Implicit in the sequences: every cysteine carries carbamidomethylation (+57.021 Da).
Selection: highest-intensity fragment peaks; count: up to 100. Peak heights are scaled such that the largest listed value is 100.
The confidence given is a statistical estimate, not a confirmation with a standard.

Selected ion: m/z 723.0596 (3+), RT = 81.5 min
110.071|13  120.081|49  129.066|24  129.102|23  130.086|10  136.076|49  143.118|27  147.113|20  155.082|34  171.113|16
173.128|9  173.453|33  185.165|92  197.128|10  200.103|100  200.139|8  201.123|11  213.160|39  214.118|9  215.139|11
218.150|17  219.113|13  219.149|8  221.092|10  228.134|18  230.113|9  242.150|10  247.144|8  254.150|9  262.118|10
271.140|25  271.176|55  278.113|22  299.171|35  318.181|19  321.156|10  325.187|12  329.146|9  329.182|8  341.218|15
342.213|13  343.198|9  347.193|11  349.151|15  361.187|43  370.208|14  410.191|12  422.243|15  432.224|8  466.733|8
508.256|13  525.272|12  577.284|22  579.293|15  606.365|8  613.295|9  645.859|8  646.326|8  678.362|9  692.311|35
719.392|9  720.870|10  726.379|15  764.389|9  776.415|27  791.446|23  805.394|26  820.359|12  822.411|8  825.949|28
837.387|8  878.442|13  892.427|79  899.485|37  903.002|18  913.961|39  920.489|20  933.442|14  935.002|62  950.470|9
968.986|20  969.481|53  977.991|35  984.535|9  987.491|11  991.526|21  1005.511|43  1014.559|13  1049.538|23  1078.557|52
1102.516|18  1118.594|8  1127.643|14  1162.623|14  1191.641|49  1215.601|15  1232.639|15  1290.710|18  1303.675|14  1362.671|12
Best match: AGAVAFVNFVLSAEGQAIM[Oxidation]KK, probability 99%
PTMs: oxidation on M19
Precursor error: +2.9 ppm
Matched intensity: 42%
Bond coverage: 16 of 20
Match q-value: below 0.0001
Source protein: Extracellular solute-binding protein, family 1 (SMUL_2868, A0AA86ANI4)
Neutral mass: 2166.157 Da
Stretches of unproven order: A1-G2, G15-Q16, A17-I18, M19-K20
Peak annotations:
* 120.081 = immonium F
* 129.066 = b2
* 129.102 = y1-18
* 130.086 = y1-17
* 147.113 = y1
* 200.103 = b3
* 228.134 = internal GAV
* 242.150 = internal AVA
* 271.176 = a4
* 299.171 = b4
* 318.181 = internal VAF
* 342.213 = a5
* 361.187 = internal FVN
* 370.208 = b5
* 422.243 = y3
* 432.224 = internal AFVN
* 508.256 = internal FVNF
* 606.365 = y5
* 645.859 = y12^2
* 719.392 = y13^2
* 776.415 = y14^2
* 791.446 = y7
* 825.949 = y15^2
* 899.485 = y16^2
* 903.002 = y17-64^2
* 920.489 = y8
* 935.002 = y17^2
* 984.535 = y18^2
* 991.526 = y9
* 1014.559 = y10-64
* 1078.557 = y10
* 1127.643 = y11-64
* 1191.641 = y11
* 1290.710 = y12
Probably mixed in: LVQAEVSHANILSIDTEEAK (3+), giving b2 213.160, y2 218.150, b3 341.218, y3 347.193, y5 577.284, y6 692.311, y7 805.394, y8 892.427, y9 1005.511, b10 1049.538, y10 1118.594, b11 1162.623, y11 1232.639, y12 1303.675

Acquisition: Organisms in this study: Sulfurospirillum multivorans and Sulfurospirillum cavolei NBRC 109482. Conditions of this sample: material: cells; extract: crude extract, short SDS gel cleanup. Digested with trypsin. The fragmentation method was HCD, and the measurements were made on Orbitrap Fusion.